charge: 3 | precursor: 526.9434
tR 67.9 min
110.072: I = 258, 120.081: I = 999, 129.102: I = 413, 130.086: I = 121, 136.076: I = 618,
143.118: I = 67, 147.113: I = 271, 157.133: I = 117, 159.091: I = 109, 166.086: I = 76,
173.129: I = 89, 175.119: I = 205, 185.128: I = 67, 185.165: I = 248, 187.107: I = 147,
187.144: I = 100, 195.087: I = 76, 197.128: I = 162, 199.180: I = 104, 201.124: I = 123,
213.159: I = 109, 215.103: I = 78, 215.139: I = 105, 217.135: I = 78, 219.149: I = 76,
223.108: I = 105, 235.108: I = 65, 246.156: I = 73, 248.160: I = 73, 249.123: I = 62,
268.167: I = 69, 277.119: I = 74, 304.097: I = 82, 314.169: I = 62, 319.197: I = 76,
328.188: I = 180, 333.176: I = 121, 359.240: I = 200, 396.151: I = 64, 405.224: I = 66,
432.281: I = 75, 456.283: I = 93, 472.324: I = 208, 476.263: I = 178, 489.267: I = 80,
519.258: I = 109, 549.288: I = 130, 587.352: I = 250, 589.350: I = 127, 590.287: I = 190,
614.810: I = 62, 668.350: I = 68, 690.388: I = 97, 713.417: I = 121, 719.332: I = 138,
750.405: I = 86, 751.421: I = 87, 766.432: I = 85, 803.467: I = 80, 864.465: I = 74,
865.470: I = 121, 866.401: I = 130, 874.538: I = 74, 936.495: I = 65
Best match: KLDVVSAFEAWGEK
Confidence in the match: 99%
PTMs: none
Elemental formula: C73H111N17O22
Precursor mass error: -0.4 ppm
Intensity explained: 33%
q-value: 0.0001
Precursor neutral mass: 1577.808 Da
Order not shown by the fragments: K1-V4, V5-A7, G12-E13
Fragment assignments:
- 147.113: y1+
- 333.176: y3+
- 519.258: y4+
- 590.287: y5+
- 719.332: y6+
- 866.401: y7+
- 456.283: b4+
- 713.417: b7+
- 129.102: y1-H2O+
- 130.086: y1-NH3+
- 614.810: b11-H2O++
- 314.169: internal DVV
- 120.081: imm(F)
- 159.091: imm(W)
Further peaks fit a co-eluting peptide: IVDVLTANYDIIAR, charge 3, m/z 525.96; its peaks: y1+ 175.119, b2+ 213.159, y2+ 246.156, b3+ 328.188, y3+ 359.240, y4+ 472.324, y5+ 587.352

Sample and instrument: The sample material stems from Maribacter sp. MAR_2009_72. Recorded for this sample: strain: MAR_2009_72 (DSM 29384); material: cells; medium: HaHa_100V with 0.3 g/L casamino acids; treatment: galactose; dose: 2 g/L; time: harvest at OD600 0.25. Digest: trypsin. Spectra from Q Exactive HF, fragmentation method HCD.